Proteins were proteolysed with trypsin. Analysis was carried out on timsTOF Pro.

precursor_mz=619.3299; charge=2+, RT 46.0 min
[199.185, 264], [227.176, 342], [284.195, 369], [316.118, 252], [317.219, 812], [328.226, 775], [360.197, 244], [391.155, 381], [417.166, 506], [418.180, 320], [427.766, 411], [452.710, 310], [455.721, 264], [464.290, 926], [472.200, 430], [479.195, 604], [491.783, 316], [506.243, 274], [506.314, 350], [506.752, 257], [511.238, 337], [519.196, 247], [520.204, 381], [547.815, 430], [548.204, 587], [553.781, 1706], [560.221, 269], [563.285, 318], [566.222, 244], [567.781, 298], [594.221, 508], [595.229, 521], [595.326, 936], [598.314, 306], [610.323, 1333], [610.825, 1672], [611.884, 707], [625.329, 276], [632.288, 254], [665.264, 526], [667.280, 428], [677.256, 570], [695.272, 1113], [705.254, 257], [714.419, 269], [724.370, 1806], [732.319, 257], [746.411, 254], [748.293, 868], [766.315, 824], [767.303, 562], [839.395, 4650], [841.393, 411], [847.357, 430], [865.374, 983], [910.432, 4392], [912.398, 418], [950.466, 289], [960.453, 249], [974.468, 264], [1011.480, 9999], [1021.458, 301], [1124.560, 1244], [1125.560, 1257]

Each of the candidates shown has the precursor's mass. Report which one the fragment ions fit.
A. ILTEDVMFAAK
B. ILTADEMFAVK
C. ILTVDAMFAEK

B.

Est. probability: 0.99
Peak annotations: 317.219 y3+, 464.290 y4+, 595.326 y5+, 724.370 y6+, 839.395 y7+, 910.432 y8+, 455.721 y8++, 1011.480 y9+, 506.243 y9++, 1124.560 y10+, 227.176 b2+, 328.226 b3+, 553.781 y10-H2O++, 974.468 b9-H2O+, 610.323 precursor-H2O++, 479.195 internal EMFA, 610.825 precursor-H2O++ M+1, 1125.560 y10+ M+1